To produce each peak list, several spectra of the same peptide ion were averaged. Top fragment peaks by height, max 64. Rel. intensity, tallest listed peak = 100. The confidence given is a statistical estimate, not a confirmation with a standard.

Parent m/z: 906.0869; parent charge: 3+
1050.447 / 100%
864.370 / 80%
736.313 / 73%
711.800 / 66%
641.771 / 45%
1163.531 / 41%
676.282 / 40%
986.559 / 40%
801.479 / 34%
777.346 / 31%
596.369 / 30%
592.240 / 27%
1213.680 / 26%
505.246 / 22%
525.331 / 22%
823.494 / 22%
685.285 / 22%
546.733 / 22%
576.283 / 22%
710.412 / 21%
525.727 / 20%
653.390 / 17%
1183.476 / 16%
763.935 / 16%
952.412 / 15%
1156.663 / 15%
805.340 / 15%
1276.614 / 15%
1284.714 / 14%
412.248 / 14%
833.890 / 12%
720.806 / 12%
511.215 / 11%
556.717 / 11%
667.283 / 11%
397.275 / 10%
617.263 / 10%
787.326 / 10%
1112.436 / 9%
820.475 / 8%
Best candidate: QLC[Carbamidomethyl]GGTSTFC[Carbamidomethyl]AVSALIWQC[Carbamidomethyl]AC[Carbamidomethyl]VAR [99%]
Elemental formula: C114H182N34O35S4; Monoisotopic mass: 2715.2390 Da; Explained intensity: 46%; Backbone bonds with an ion: 12 of 23; Order not shown by the fragments: Q1-T6, S7-T8, V12-A14, C21-R24
Ions assigned: 505.246 (y4+); 576.283 (y5+); 736.313 (y6+); 864.370 (y7+); 1050.447 (y8+); 525.727 (y8++); 1163.531 (y9+); 1276.614 (y10+); 617.263 (b6+); 805.340 (b8+); 952.412 (b9+); 1112.436 (b10+); 1183.476 (b11+); 787.326 (b8-H2O+); 777.346 (a8+)

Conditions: In terms of species, the sample is from Zea mays. The data were collected using CID fragmentation.